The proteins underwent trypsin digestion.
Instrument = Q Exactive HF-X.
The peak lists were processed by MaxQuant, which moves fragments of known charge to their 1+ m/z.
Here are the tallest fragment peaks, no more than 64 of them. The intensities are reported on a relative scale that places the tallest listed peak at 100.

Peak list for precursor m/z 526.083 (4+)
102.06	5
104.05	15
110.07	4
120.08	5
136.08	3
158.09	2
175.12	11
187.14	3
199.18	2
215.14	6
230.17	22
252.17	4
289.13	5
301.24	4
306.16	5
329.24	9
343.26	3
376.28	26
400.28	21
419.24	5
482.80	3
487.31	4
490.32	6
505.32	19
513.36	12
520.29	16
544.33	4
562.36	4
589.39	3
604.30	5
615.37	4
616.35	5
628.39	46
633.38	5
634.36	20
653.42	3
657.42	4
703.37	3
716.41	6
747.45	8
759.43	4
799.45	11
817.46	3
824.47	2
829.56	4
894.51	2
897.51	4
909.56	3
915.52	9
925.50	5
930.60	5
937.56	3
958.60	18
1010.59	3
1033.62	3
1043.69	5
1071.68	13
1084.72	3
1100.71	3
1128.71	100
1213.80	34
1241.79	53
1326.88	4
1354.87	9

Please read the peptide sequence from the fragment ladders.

Precursor neutral mass is 2100.303 Da (m/z 526.083, charge state 4+).

The y series goes from the C-terminus, and its starting value is water plus a proton (19.018):
y1 376.28: +357.26 = K(+229.16)
y2 505.32: +129.04 = E
y3 634.36: +129.04 = E
y4 747.45: +113.09 = L/I
What is left from the last y ion to MH+: 1353.86 = an unassigned stretch

Stepping through the b ions from the N-terminus, beginning from a proton (1.007):
b1 343.26: +342.25 = L/I with the terminal +229.16
b3 829.56: +486.30 = a gap that could be E + K(+229.16)
b4 958.60: +129.04 = E
b5 1071.68: +113.08 = L/I
b6 1128.71: +57.03 = G
b7 1241.79: +113.08 = L/I
b8 1354.87: +113.08 = L/I

The steps fix [TMT6plex]-L[486.30 Da]ELGLLLEEK[TMT6plex], where a mass stands for residues that they leave open. Read L as L or I.

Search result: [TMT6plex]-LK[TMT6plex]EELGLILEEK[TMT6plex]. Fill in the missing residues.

486.30 Da is K[TMT6plex]E, whose residues add up to 486.300.
The whole peptide comes to 2100.301 Da, against 2100.303 measured.

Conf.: 99%
Fragment assignments:
mz,ion
376.28,y1
505.32,y2
634.36,y3
747.45,y4
487.31,y6^2
343.26,b1
829.56,b3
958.60,b4
1071.68,b5
1128.71,b6
1241.79,b7
1354.87,b8
616.35,y3-18
930.60,a4
1043.69,a5
1100.71,a6
1213.80,a7
1326.88,a8
102.06,Imm-E
230.17,tag ion